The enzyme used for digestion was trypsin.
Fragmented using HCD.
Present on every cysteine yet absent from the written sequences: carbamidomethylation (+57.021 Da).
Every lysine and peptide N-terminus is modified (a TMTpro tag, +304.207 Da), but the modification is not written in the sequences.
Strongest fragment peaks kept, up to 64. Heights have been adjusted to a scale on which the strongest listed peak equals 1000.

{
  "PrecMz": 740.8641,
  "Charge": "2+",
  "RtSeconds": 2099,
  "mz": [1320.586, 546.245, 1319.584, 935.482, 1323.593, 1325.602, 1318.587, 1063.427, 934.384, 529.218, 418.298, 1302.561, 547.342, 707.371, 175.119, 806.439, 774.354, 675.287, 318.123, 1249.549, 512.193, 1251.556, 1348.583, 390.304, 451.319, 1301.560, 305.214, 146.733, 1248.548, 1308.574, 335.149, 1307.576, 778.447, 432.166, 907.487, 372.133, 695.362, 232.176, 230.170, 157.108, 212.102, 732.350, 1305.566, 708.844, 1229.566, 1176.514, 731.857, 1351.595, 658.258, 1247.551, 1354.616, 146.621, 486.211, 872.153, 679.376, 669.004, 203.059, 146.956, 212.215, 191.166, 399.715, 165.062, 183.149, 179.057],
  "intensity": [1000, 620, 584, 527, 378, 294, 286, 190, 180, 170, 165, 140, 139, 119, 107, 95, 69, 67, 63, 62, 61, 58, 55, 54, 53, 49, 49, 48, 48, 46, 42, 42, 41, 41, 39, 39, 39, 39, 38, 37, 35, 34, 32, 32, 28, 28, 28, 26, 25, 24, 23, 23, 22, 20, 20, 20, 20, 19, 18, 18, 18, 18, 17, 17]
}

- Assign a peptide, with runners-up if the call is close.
  LECVEPNCR
Assignment confidence: 99%

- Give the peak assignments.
  175.119 y1; 335.149 y2; 546.245 y4; 675.287 y5; 774.354 y6; 934.384 y7; 1063.427 y8; 418.298 b1; 547.342 b2; 707.371 b3; 806.439 b4; 935.482 b5; 157.108 y1-H2O; 318.123 y2-NH3; 432.166 y3-NH3; 529.218 y4-NH3; 658.258 y5-NH3; 390.304 a1; 679.376 a3; 778.447 a4; 907.487 a5; 731.857 prec-H2O(2+); 732.350 prec-NH3(2+); 212.102 internal PN; 372.133 internal PNC; 305.214 intact tag

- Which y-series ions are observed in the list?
  y1, y2, y4, y5, y6, y7 and y8.

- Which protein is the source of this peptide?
  Large ribosomal subunit protein eL42 (Rpl36a, P83882), residues 70 to 78.